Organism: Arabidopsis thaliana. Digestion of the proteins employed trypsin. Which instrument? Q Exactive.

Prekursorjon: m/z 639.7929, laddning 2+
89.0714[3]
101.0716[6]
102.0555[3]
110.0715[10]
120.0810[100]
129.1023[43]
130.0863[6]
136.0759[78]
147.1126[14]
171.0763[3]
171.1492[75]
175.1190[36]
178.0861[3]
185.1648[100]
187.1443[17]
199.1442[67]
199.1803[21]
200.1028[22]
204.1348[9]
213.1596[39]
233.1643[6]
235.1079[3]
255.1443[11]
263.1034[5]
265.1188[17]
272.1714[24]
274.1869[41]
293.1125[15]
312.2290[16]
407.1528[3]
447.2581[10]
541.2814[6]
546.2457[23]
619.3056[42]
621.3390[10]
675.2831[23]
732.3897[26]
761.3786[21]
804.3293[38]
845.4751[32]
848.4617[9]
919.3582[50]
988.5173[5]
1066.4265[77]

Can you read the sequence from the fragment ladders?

The 2+ precursor at m/z 639.7929 corresponds to a neutral mass of 1277.571 Da.

Take water plus a proton (19.018) as the start and read the y series from the C-terminus:
y1 175.1190: +156.1012 = R
y2 272.1714: +97.0524 = P
y4 546.2457: +274.0743 = a gap (could be C(+57.02) + N, in either order)
y5 675.2831: +129.0374 = E
y6 804.3293: +129.0462 = E
y7 919.3582: +115.0289 = D
y8 1066.4265: +147.0683 = F
From the final y ion to the whole peptide (MH+): 212.15 = a gap (could be L/I + V, in either order)

From these steps alone: {212.15}FDEE{274.0743}PR.

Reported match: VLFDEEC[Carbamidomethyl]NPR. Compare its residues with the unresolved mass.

212.15 Da is VL, whose residues add up to 212.152.
274.0743 Da is C[Carbamidomethyl]N, whose residues add up to 274.074.
Whole peptide: calculated 1277.571 Da, measured 1277.571.

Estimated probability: 99%
Fragment assignments: 185.1648 is a2, 120.0810 is immonium F, 1066.4265 is y8, 919.3582 is y7, 213.1596 is b2, 804.3293 is y6, 175.1190 is y1, 272.1714 is y2, 546.2457 is y4, 675.2831 is y5, 255.1443 is y2-NH3, 263.1034 is int. FD, 102.0555 is immonium E, 235.1079 is int. FD-CO